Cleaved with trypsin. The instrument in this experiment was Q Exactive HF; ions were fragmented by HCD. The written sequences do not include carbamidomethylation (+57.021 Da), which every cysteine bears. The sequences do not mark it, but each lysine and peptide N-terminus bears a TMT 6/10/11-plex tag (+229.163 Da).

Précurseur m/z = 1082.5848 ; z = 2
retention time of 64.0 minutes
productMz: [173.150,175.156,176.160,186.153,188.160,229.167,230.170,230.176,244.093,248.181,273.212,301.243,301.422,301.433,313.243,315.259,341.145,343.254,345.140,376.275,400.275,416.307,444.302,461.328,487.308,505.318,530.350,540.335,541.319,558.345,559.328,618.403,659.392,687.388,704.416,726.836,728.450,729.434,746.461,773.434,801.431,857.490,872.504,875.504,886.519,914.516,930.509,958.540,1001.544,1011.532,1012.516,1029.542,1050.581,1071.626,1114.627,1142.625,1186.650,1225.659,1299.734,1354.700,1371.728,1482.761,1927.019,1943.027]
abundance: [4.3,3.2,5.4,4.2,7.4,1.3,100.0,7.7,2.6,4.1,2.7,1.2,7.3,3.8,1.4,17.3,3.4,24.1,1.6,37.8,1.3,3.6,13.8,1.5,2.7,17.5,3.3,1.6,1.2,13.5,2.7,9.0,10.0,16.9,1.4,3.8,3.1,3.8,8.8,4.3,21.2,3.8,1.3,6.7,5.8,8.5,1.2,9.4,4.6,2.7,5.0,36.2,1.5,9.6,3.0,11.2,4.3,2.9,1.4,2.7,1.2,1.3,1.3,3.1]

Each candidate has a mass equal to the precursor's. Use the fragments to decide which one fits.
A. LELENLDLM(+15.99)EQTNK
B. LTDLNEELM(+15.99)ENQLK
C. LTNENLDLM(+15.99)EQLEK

Which one? C, LTNENLDLM(+15.99)EQLEK. Number of matched b and y ions: 2 for A, 4 for B and 13 for C.

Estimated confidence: 99%
Fragment ions: 230.17 tag ion | 244.09 int NE | 315.26 a1 | 343.25 b1 | 345.14 int TNE | 376.28 y1 | 416.31 a2 | 444.30 b2 | 487.31 y2-H2O | 505.32 y2 | 530.35 a3 | 540.34 b3-H2O | 541.32 b3-NH3 | 558.35 b3 | 618.40 y3 | 659.39 a4 | 687.39 b4 | 728.45 y4-H2O | 729.43 y4-NH3 | 746.46 y4 | 773.43 a5 | 801.43 b5 | 857.49 y5-H2O | 875.50 y5 | 886.52 a6 | 914.52 b6 | 958.54 y6-CH4SO | 1001.54 a7 | 1011.53 b7-H2O | 1012.52 b7-NH3 | 1029.54 b7 | 1050.58 precursor-CH4SO++ | 1071.63 y7-CH4SO | 1114.63 a8 | 1142.63 b8 | 1186.65 y8-CH4SO | 1225.66 b9-CH4SO | 1299.73 y9-CH4SO | 1354.70 b10-CH4SO | 1482.76 b11-CH4SO